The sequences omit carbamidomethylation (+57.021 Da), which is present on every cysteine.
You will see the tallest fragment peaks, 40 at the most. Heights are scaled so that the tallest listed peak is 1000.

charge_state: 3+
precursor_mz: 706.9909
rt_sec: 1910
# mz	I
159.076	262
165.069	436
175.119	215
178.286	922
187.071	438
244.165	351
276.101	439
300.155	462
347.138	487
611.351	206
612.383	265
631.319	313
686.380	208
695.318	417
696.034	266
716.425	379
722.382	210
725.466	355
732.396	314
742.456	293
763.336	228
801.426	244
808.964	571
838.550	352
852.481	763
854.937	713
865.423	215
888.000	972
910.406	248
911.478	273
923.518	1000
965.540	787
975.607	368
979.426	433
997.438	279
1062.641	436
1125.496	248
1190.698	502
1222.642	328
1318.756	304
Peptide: [Gln->pyro-Glu]-QTLGQHDFSAGEGLYTHM[Oxidation]K, probable
Modified residues: cyclisation to pyroglutamate on the N-terminus and oxidation on M18
Precursor error: +1.5 ppm
Explained intensity: 16%
Backbone bonds with an ion: 6 of 18
Organism: Escherichia coli
Measured neutral mass: 2117.951 Da
Stretches of unproven order: Q1-D7, A10-G11, G13-L14, Y15-K19
What each peak is:
695.318  y5
865.423  y7
763.336  b7
910.406  b8
997.438  b9
1125.496  b11
631.319  y5-64
801.426  y7-64
979.426  b9-18

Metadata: Source species: Escherichia coli. The digestion used trypsin. The instrument was Orbitrap Fusion Lumos.